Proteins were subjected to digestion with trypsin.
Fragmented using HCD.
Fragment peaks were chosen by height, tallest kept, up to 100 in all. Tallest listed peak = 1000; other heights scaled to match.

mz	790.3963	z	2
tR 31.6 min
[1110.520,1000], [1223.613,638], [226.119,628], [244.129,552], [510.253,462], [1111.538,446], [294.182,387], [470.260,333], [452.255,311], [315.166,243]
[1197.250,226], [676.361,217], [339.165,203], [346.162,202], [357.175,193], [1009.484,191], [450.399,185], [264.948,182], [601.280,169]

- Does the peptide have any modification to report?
  Yes, modified as follows: acetylation on the N-terminus.

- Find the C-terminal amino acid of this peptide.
  The residue is lysine (K).

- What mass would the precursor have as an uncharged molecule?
  Multiplying (m/z − 1.00728) by 2 gives a neutral mass of 1578.778 Da.

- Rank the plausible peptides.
  (ac)-ADKLTEEQISEFK
Confidence: very strong

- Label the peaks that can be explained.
  int(DK) 244.129, y2 294.182, b3-H2O 339.165, b3 357.175, b4-H2O 452.255, b4 470.260, y4 510.253, y11++ 676.361, y8 1009.484, y9 1110.520, y10 1223.613

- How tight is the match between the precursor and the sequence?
  Calc. m/z 790.3961, error +0.2 ppm.

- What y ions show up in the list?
  y2, y4, y8, y9, y10 and y11.

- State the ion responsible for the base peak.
  The peak at m/z 1110.520 belongs to y9, i.e. the last 9 residues (TEEQISEFK), charge 1+.